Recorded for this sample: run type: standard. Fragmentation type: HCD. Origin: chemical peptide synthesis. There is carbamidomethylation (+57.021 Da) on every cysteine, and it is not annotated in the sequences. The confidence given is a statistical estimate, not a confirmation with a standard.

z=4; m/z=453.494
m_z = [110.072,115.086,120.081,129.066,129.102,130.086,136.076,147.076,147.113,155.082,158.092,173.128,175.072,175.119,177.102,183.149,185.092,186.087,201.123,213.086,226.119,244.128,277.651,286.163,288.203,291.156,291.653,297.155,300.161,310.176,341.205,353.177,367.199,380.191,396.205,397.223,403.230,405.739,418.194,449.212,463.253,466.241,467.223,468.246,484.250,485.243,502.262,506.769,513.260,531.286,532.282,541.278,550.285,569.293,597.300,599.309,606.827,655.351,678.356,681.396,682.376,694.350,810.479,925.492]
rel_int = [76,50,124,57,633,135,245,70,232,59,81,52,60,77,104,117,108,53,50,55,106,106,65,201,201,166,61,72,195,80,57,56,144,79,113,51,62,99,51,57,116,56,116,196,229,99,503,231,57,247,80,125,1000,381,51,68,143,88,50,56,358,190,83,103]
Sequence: NAKTSPLSSDKITTGYK - 0.99
Calculated mass: 1809.9472 Da | Cleavages seen: 13 of 16 | Residues the ladder does not order: N1-A2, K3-S5
Matched peaks: [(550.285, "y10^2"), (129.102, "y1-18"), (502.262, "b5"), (569.293, "y5"), (682.376, "y6"), (136.076, "imm. Y"), (147.113, "y1"), (506.769, "y9^2"), (484.250, "b5-18"), (468.246, "y4"), (300.161, "b6^2"), (291.156, "b6-18^2"), (367.199, "y3"), (606.827, "y11^2"), (130.086, "y1-17"), (541.278, "y10-18^2"), (463.253, "y8^2"), (185.092, "int SP"), (244.128, "int DK"), (925.492, "y8"), (405.739, "y7^2"), (655.351, "y12^2"), (810.479, "y7"), (158.092, "a2"), (310.176, "y2"), (297.155, "b3-17"), (147.076, "y2-17^2"), (599.309, "b6"), (175.072, "int SS"), (186.087, "b2"), (173.128, "int LS-28"), (418.194, "int SSDK"), (397.223, "b4-18"), (201.123, "int LS")]